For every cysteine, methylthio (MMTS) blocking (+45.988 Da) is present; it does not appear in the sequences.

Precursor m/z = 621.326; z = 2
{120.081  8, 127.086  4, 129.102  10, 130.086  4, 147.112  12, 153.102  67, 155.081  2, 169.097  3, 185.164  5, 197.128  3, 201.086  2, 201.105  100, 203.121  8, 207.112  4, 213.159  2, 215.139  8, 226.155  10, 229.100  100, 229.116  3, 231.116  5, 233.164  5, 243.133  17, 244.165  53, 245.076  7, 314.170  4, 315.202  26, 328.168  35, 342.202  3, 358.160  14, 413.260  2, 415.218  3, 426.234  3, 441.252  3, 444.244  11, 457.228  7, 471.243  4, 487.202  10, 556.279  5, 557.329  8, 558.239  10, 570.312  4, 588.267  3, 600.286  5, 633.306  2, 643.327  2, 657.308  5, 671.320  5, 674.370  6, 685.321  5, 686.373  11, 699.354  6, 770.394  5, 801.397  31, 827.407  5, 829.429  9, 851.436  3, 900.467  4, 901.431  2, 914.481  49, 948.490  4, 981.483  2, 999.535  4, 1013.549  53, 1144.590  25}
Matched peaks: y1 = 147.112, y2 = 244.165, y3 = 315.202, y4 = 444.244, y5 = 557.329, y6 = 686.373, y7 = 801.397, y8 = 914.481, y9 = 1013.549, y10 = 1144.590, b2 = 229.100, b3 = 328.168, b4 = 441.252, b5 = 556.279, b6 = 685.321, y1-H2O = 129.102, y1-NH3 = 130.086, y2-H2O = 226.155, y4-H2O = 426.234, a2 = 201.105, a4 = 413.260, int(AP) = 169.097, int(VI-CO) = 185.164, int(EA) = 201.086, int(MV-CO) = 203.121, int(VI) = 213.159, int(EL-CO) = 215.139, int(ID) = 229.116, int(MV) = 231.116, int(EL) = 243.133, int(DE) = 245.076, int(LEA) = 314.170, int(IDE) = 358.160, int(VIDE) = 457.228, int(IDEL) = 471.243, int(DELE) = 487.202
Matches:
#1 PMVIDELEAPK: almost certain
Modifications: none
Molecular formula: C55H92N12O18S
Monoisotopic mass: 1240.6373 Da
Intensity explained: 78%
Observed mass: 1240.637 Da
Cleavage: one end was not made by the enzyme
Stretches of unproven order: none

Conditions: The analysed material came from Marchantia polymorpha. Proteins were proteolysed with trypsin. Fragmentation: HCD; instrument: Orbitrap Exploris 480.